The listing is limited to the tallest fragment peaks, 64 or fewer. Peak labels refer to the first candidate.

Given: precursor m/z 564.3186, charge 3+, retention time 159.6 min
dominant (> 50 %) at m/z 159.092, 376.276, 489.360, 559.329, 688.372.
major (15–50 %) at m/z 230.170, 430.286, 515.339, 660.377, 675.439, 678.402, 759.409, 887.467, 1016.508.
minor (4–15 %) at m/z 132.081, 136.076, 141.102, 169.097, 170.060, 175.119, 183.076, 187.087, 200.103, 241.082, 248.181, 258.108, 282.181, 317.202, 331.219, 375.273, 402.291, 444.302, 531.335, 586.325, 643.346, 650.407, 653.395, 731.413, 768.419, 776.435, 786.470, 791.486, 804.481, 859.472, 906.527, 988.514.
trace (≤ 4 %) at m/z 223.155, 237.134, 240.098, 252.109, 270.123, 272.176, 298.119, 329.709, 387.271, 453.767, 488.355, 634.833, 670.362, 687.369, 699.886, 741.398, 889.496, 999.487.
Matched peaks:
376.28: y1
489.36: y2
675.44: y3
804.48: y4
317.20: b1
430.29: b2
559.33: b3
688.37: b4
759.41: b5
887.47: b6
1016.51: b7
329.71: y3-NH3++
786.47: y4-H2O
670.36: b4-H2O
741.40: b5-H2O
999.49: b7-NH3
402.29: a2
531.34: a3
660.38: a4
731.41: a5
859.47: a6
988.51: a7
200.10: int AQ
240.10: int QE-H2O
258.11: int QE
159.09: imm. W
230.17: whole tag
Best match: [TMT6plex]-SLEEAQEWLK[TMT6plex]
Confidence: secure
PTMs: a TMT 6/10/11-plex tag on the N-terminus and a TMT 6/10/11-plex tag on K10
Molecular formula: C71[13C]8H125N15[15N]2O23
Mass error: -0.2 ppm
Share of listed intensity explained: 74%
Bonds covered: 9 of 9
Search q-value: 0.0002
Source protein: Ethylmalonyl-CoA decarboxylase (ECHDC1, Q9NTX5)
Protein's organism: Homo sapiens
Order not shown by the fragments: none

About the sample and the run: The biological source of the sample is Homo sapiens. Sample conditions: material: lung tissue; clinical group: never-smoker lung adenocarcinoma without EGFR or ALK alteration; extract: tryptic peptides, high-pH reversed-phase fraction, global proteome; fraction: 13. Enzyme: trypsin. The instrument in this experiment was Q Exactive; ions were fragmented by HCD.